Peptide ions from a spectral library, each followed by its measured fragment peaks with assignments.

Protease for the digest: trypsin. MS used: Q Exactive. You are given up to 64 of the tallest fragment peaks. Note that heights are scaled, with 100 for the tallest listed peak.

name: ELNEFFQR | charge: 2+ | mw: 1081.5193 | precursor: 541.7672
120.081=90 F immonium
129.066=19
129.102=78
130.050=13
130.087=11
136.076=21
141.066=14
147.113=15
157.097=8
158.092=11 y1-NH3
159.092=11
170.117=8
173.129=7
175.072=11
175.119=71 y1
183.112=9
183.149=10
185.056=12
185.092=9
185.165=20
191.118=10
197.128=70
199.072=13
199.108=12
201.088=9
201.123=15
213.159=8
215.139=100 a2
216.098=15 internal NE-CO
217.081=10
225.122=23 b2-H2O
226.082=21 internal NE-H2O
226.119=8
227.103=12
228.133=7 internal LN
229.118=15
240.134=9
243.133=11 b2
244.092=27 internal NE
244.165=10
269.124=9
276.134=12 internal FQ
286.150=24 y2-NH3
294.145=9
295.141=7 internal FF
328.128=10
328.186=23
339.166=30 b3-H2O
391.160=12 internal NEF
433.219=14 y3-NH3
450.246=64 y3
456.296=12
532.328=9
533.333=11
552.240=9
580.292=8 y4-NH3
597.314=70 y4
631.329=8
708.349=13 y5-H2O
726.357=31 y5
749.407=9
823.374=13 y6-NH3
840.399=51 y6
851.361=7
END
Conf.: 99%

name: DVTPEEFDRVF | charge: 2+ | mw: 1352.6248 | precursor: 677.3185
120.081=28 F immonium
127.039=4
127.087=6
129.102=20
130.050=4
136.076=9
142.086=4
147.113=4
155.081=4
159.076=4
166.086=6 y1
169.097=7
169.133=4
171.113=9 internal TP-CO
183.149=9
185.092=5
187.108=100 a2
195.113=6
197.128=13
199.108=29 internal TP
199.180=6
201.123=7 internal VT
211.144=8
212.103=5
213.087=7
215.103=49 b2
215.139=27
217.079=4
225.123=4
227.103=28 internal PE
235.107=3
243.134=12
254.150=4
268.166=7
270.145=5
279.098=4
282.181=4
310.141=4
316.150=8 b3
325.700=5
333.193=4
338.707=7
351.204=9
356.145=14 internal PEE
373.227=4
381.239=4
387.674=6
401.220=4
421.256=25 y3
519.748=12 y8^2
536.281=9 y4
547.324=22
631.899=12
669.415=4
683.351=23 y5
694.390=4
774.340=9 internal PEEFDR
781.422=6
794.379=6 y6-H2O
812.393=38 y6
923.428=8 y7-H2O
941.436=31 y7
1038.488=47 y8
1139.536=5 y9
END
Conf.: 99%

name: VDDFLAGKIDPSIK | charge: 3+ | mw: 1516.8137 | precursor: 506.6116
120.081=83 F immonium
129.102=62 y1-H2O
130.086=14 y1-NH3
133.086=6
136.076=12
143.118=8
147.113=22 y1
157.133=6
167.081=8
169.097=21
173.128=29
183.113=10
185.092=13
186.124=13
187.108=25 a2
197.128=8
199.108=6
201.123=18
213.087=6
215.103=13 b2
215.139=15
216.708=7
227.103=10
229.118=14
231.061=14
233.165=12
235.108=30
239.113=6
242.186=7 y2-H2O
243.133=14
257.161=5 internal AGK
260.197=21 y2
261.159=7
263.103=22
265.154=6
269.160=19
280.165=12 internal PSI-H2O
298.176=8 internal PSI
326.171=6 internal IDP
330.129=9 b3
332.144=6
344.145=10
347.228=8 y3
357.216=8 internal KID
370.201=7
376.188=7 internal DFL
378.129=31 internal DDF
414.239=8
426.271=11 y4-H2O
444.282=100 y4
485.272=16
491.211=6 internal DDFL
498.327=6
559.312=7 y5
567.351=10
570.324=7
598.359=8
672.393=8 y6
680.435=6
745.423=5
857.510=15 y8
860.452=7
928.546=18 y9
975.476=6
END
Conf.: 99%

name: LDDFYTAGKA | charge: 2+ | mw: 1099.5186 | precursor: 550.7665
120.081=38 F immonium
129.102=100
136.076=30 Y immonium
141.102=7
147.113=5
155.118=4
157.134=11
159.092=4
169.097=8
169.133=5
173.092=5
173.128=5
175.119=17
183.113=32
183.149=6
185.092=4
186.124=51
187.108=6
197.128=8
199.108=4
201.123=51 a2
215.138=6
216.417=6
218.150=17 y2
226.119=5
226.155=8
227.102=4
229.118=40 b2
231.061=5
235.107=16
237.122=4
240.135=5
247.108=9
255.145=4
257.160=11 y3-H2O
263.103=11
265.118=7
272.125=4
275.171=27 y3
283.143=8
311.138=5
318.145=6
344.145=27 b3
346.208=19 y4
358.210=5 internal TAGK
378.129=11 internal DDF
394.172=6
412.181=4
426.163=4 internal DFY
445.206=4
447.256=22 y5
475.241=5
483.260=5
500.283=14
509.200=6
585.343=4
610.322=12 y6
656.374=14
757.389=5 y7
771.398=8
795.475=7
870.471=7
872.418=6 y8
987.439=5 y9
END
Conf.: 99%

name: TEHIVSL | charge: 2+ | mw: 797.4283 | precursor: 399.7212
120.081=8
129.102=11
132.102=39 y1
133.061=2
136.075=4
138.066=4
147.113=3
155.117=5
156.077=5
169.097=3 internal VS-H2O
173.128=20
175.015=2
175.119=9
178.134=2
182.129=2
183.113=3
185.092=2
185.165=3 internal IV-CO
187.107=5 internal VS
199.073=4
200.140=2
201.123=7 y2-H2O
203.103=3 a2
213.160=1 internal IV
219.134=30 y2
221.103=2
223.155=15 internal HI-CO
226.155=5
244.092=6
244.165=27
246.157=2
249.098=6 internal EH-H2O
251.150=15 internal HI
265.182=6
267.109=9 internal EH
276.660=5
277.094=3
295.102=3
306.119=5
324.127=3
332.137=3
332.208=7
350.146=16 b3-H2O
350.217=3 internal HIV
362.182=2 internal EHI-H2O
368.156=100 b3
379.237=2
380.194=6 internal EHI
408.187=6
419.243=3
437.178=2
439.231=2
453.245=11 a4
455.188=3
463.229=3 b4-H2O
467.223=2
481.240=29 b4
507.257=2
552.312=3 a5
554.255=2
580.308=6 b5
627.356=2
649.327=3 b6-H2O
667.341=2 b6
END
Conf.: 85%